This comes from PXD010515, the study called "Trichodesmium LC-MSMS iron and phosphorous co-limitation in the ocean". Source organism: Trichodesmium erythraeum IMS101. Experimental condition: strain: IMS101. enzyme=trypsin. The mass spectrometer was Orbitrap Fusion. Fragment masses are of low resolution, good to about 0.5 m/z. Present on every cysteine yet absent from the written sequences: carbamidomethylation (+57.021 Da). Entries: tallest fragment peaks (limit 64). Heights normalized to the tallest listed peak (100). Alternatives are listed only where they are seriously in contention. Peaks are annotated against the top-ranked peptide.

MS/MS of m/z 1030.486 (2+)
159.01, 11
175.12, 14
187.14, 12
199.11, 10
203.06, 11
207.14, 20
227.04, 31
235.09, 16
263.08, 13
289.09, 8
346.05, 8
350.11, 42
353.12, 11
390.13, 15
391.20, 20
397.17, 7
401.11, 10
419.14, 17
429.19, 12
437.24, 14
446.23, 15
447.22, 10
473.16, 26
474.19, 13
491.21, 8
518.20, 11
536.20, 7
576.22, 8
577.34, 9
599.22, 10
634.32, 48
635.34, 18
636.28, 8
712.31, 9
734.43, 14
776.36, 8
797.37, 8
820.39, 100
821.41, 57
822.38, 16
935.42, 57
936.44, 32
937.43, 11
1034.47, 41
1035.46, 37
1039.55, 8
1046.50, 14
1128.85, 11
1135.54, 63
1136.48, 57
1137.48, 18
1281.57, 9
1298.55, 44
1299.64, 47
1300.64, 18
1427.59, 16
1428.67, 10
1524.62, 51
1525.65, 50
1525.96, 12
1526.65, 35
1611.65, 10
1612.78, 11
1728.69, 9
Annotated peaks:
159.01  a2
175.12  y1
187.14  b2
429.19  y4-NH3
446.23  y4
518.20  b5-H2O
536.20  b5
577.34  y5
634.32  y6
635.34  y6 isotope
797.37  y15-H2O++
820.39  y8
821.41  y8 isotope
935.42  y9
936.44  y9 isotope
1034.47  y10
1135.54  y11
1136.48  y11 isotope
1281.57  y12-NH3
1298.55  y12
1427.59  y13
1428.67  y13 isotope
1524.62  y14
1525.65  y14 isotope
1611.65  y15
1612.78  y15 isotope
Sequence: VSFDSPEYTVDSVGMGTLR [0.99]
Molecular formula: C89H138N22O32S; Intensity explained: 56%; Cleavages seen: 13 of 18; Source protein: GDP-mannose 4,6-dehydratase (gmd, Q118X8); Residues: 96-114; Species: Trichodesmium erythraeum; Residues whose order the peaks leave open: V1-S2, F3-D4, S12-V13, G16-L18